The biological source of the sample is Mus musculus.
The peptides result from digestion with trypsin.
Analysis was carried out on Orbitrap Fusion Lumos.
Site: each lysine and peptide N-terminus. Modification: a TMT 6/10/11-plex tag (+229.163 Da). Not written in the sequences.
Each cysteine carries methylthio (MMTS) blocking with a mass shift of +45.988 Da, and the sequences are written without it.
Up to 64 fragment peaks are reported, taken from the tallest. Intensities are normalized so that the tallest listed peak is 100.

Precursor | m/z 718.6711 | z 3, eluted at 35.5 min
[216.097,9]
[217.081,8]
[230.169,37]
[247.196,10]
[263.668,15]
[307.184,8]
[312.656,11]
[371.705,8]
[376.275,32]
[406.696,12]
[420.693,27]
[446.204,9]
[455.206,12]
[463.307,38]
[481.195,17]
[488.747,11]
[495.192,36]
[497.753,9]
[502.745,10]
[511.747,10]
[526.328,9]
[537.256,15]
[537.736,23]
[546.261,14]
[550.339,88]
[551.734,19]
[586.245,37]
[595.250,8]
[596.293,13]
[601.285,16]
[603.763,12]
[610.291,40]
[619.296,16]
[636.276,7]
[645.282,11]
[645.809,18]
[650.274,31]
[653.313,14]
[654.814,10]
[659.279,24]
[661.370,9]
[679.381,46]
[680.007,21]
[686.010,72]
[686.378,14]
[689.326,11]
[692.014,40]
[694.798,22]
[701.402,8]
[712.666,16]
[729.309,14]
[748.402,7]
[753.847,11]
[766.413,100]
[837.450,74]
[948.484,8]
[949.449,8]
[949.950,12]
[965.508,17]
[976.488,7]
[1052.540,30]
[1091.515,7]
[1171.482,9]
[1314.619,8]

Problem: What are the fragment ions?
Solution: 216.097 -> int. SQ | 217.081 -> int. SE | 230.169 -> whole tag | 263.668 -> b3-H3PO4++ | 307.184 -> b4-H3PO4++ | 312.656 -> b3++ | 371.705 -> b5-H3PO4++ | 376.275 -> y1 | 420.693 -> b5++ | 446.204 -> b6-H3PO4++ | 463.307 -> y2 | 495.192 -> b6++ | 502.745 -> b7-H3PO4++ | 526.328 -> b3-H3PO4 | 546.261 -> b8-H3PO4++ | 550.339 -> y3 | 551.734 -> b7++ | 586.245 -> b8-H2O++ | 595.250 -> b8++ | 610.291 -> b9-H3PO4++ | 645.809 -> b10-H3PO4++ | 650.274 -> b9-H2O++ | 659.279 -> b9++ | 661.370 -> y4-H2O | 679.381 -> y4 | 686.010 -> precursor-H3PO4+++ | 689.326 -> b11-H3PO4++ | 694.798 -> b10++ | 712.666 -> precursor-H2O+++ | 729.309 -> b11-H2O++ | 748.402 -> y5-H2O | 753.847 -> b12-H3PO4++ | 766.413 -> y5 | 837.450 -> y6 | 948.484 -> y7-NH3 | 965.508 -> y7 | 1052.540 -> y8 | 1091.515 -> b8-H3PO4 | 1171.482 -> b8-H2O | 1314.619 -> y10

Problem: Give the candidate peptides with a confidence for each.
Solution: ARS(ph)SECLSQASESSK (confident)